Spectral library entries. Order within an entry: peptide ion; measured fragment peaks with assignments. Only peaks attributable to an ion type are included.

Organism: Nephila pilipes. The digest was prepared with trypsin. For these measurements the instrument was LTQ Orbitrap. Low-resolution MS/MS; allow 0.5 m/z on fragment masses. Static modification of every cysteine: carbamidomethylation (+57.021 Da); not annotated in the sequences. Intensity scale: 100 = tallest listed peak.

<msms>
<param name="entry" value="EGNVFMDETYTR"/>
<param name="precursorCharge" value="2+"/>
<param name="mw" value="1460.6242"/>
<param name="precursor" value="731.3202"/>
<peakList>
<peak x="276.26" h="7" ann="y2+"/>
<peak x="283.01" h="10" ann="b3-H2O+"/>
<peak x="300.98" h="6" ann="b3+"/>
<peak x="372.11" h="6" ann="a4+"/>
<peak x="382.12" h="20" ann="b4-H2O+"/>
<peak x="400.26" h="9" ann="b4+"/>
<peak x="439.26" h="14" ann="y3+"/>
<peak x="522.20" h="2" ann="y4-H2O+"/>
<peak x="529.20" h="13" ann="b5-H2O+"/>
<peak x="540.15" h="14" ann="y4+"/>
<peak x="547.19" h="8" ann="b5+"/>
<peak x="669.31" h="11" ann="y5+"/>
<peak x="722.61" h="12" ann="precursor-H2O++"/>
<peak x="776.41" h="3" ann="b7-NH3+"/>
<peak x="784.28" h="27" ann="y6+"/>
<peak x="785.40" h="4" ann="y6+ isotope"/>
<peak x="915.30" h="52" ann="y7+"/>
<peak x="916.42" h="9" ann="y7+ isotope"/>
<peak x="922.37" h="3" ann="b8+"/>
<peak x="1023.26" h="5" ann="b9+"/>
<peak x="1062.44" h="100" ann="y8+"/>
<peak x="1063.52" h="18" ann="y8+ isotope"/>
<peak x="1161.58" h="8" ann="y9+"/>
<peak x="1186.40" h="4" ann="b10+"/>
</peakList>
</msms>
Probability: 0.99

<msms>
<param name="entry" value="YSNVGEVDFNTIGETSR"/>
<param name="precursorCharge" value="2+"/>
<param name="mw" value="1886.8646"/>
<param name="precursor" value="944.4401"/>
<peakList>
<peak x="363.32" h="12" ann="y3+"/>
<peak x="365.20" h="4" ann="b3+"/>
<peak x="436.22" h="7" ann="a4+"/>
<peak x="463.99" h="11" ann="b4+"/>
<peak x="492.38" h="7" ann="y4+"/>
<peak x="549.34" h="82" ann="y5+"/>
<peak x="632.14" h="4" ann="b6-H2O+"/>
<peak x="633.18" h="13" ann="b6-NH3+"/>
<peak x="650.18" h="8" ann="b6+"/>
<peak x="662.42" h="17" ann="y6+"/>
<peak x="731.16" h="6" ann="b7-H2O+"/>
<peak x="732.21" h="21" ann="b7-NH3+"/>
<peak x="749.20" h="24" ann="b7+"/>
<peak x="763.34" h="27" ann="y7+"/>
<peak x="846.22" h="9" ann="b8-H2O+"/>
<peak x="864.21" h="15" ann="b8+"/>
<peak x="877.54" h="31" ann="y8+"/>
<peak x="994.21" h="7" ann="b9-NH3+"/>
<peak x="1007.31" h="4" ann="y9-NH3+"/>
<peak x="1011.14" h="11" ann="b9+"/>
<peak x="1024.49" h="34" ann="y9+"/>
<peak x="1108.23" h="6" ann="b10-NH3+"/>
<peak x="1125.20" h="13" ann="b10+"/>
<peak x="1139.49" h="100" ann="y10+"/>
<peak x="1209.45" h="4" ann="b11-NH3+"/>
<peak x="1220.41" h="4" ann="y11-H2O+"/>
<peak x="1238.43" h="63" ann="y11+"/>
<peak x="1321.40" h="8" ann="b12-H2O+"/>
<peak x="1322.40" h="28" ann="b12-NH3+"/>
<peak x="1339.42" h="42" ann="b12+"/>
<peak x="1367.55" h="19" ann="y12+"/>
<peak x="1406.71" h="9" ann="y13-H2O+"/>
<peak x="1424.58" h="82" ann="y13+"/>
<peak x="1508.63" h="5" ann="b14-NH3+"/>
<peak x="1523.62" h="4" ann="y14+"/>
<peak x="1637.60" h="8" ann="y15+"/>
</peakList>
</msms>
Probability: 0.99

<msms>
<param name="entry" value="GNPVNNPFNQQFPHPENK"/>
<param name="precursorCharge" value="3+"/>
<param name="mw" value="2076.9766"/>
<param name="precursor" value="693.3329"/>
<peakList>
<peak x="636.66" h="100" ann="y16+++"/>
<peak x="721.33" h="1" ann="y6+"/>
<peak x="742.17" h="8" ann="y12++"/>
<peak x="799.12" h="9" ann="y13++"/>
<peak x="905.34" h="3" ann="y15++"/>
<peak x="954.27" h="35" ann="b9+ or y16++"/>
<peak x="1710.60" h="18" ann="y14+"/>
</peakList>
</msms>
Probability: 0.99

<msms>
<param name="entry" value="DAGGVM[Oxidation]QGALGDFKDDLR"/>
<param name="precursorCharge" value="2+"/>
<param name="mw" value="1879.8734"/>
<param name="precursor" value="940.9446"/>
<peakList>
<peak x="288.22" h="24" ann="y2+"/>
<peak x="403.10" h="6" ann="y3+"/>
<peak x="646.31" h="7" ann="y5+"/>
<peak x="658.36" h="19" ann="b7-NH3+"/>
<peak x="714.33" h="7" ann="b8-H2O+"/>
<peak x="793.51" h="21" ann="y6+"/>
<peak x="848.37" h="13" ann="y16++"/>
<peak x="883.25" h="100" ann="y17++"/>
<peak x="916.46" h="13" ann="b10+"/>
<peak x="947.31" h="8" ann="y8-H2O+"/>
<peak x="965.44" h="31" ann="y8+"/>
<peak x="1070.40" h="24" ann="b12-H2O+"/>
<peak x="1078.57" h="14" ann="y9+"/>
<peak x="1088.36" h="6" ann="b12+"/>
<peak x="1206.41" h="21" ann="y11+"/>
<peak x="1334.55" h="10" ann="y12+"/>
<peak x="1463.83" h="7" ann="y13-H2O+"/>
<peak x="1478.58" h="16" ann="b15+"/>
<peak x="1481.77" h="10" ann="y13+"/>
<peak x="1593.52" h="49" ann="b16+"/>
<peak x="1594.70" h="16" ann="b16+ isotope"/>
</peakList>
</msms>
Probability: 0.99

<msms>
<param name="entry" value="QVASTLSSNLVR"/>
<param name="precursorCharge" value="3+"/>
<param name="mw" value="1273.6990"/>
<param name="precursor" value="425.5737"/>
<peakList>
<peak x="175.20" h="18" ann="y1+"/>
<peak x="274.12" h="46" ann="y2+"/>
<peak x="291.64" h="25" ann="b6-H2O++"/>
<peak x="294.76" h="36" ann="y5++"/>
<peak x="300.61" h="12" ann="b6++"/>
<peak x="335.34" h="17" ann="b7-H2O++"/>
<peak x="338.26" h="55" ann="y6++"/>
<peak x="344.18" h="36" ann="b7++"/>
<peak x="387.30" h="27" ann="y3+"/>
<peak x="492.52" h="24" ann="b10-H2O++"/>
<peak x="501.34" h="100" ann="y4+"/>
<peak x="515.40" h="13" ann="y10-H2O++"/>
<peak x="550.77" h="55" ann="b11++"/>
<peak x="588.44" h="19" ann="y5+"/>
<peak x="600.17" h="47" ann="b6+"/>
<peak x="658.45" h="13" ann="y6-NH3+"/>
<peak x="675.33" h="71" ann="y6+"/>
</peakList>
</msms>
Probability: 0.99